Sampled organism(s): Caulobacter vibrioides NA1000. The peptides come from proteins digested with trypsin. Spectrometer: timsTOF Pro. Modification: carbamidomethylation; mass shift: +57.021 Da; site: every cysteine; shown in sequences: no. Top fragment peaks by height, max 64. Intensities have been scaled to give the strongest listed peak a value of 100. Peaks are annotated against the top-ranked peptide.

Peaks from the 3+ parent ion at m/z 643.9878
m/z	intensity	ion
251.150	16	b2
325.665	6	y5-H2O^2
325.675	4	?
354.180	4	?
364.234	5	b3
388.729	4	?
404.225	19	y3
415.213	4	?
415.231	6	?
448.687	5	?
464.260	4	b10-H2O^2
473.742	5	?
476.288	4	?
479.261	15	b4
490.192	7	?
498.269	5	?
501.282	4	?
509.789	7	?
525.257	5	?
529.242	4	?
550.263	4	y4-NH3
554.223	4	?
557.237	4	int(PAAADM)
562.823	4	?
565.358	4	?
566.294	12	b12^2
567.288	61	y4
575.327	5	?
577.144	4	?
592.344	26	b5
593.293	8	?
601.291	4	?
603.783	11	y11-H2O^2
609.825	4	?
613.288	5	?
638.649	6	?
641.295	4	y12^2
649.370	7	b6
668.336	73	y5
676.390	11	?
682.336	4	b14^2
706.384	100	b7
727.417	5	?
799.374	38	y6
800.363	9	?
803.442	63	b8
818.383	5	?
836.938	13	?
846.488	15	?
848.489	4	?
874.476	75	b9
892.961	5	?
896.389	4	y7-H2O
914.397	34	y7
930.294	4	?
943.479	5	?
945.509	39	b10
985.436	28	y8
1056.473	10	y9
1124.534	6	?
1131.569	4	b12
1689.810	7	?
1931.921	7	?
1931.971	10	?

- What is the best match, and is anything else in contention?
  IHIDLGGPAAADMTYTQR
How sure: high

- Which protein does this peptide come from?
  Glycerophosphotransferase-related protein (CCNA_01225, A0A0H3C7F6), residues 256 to 273.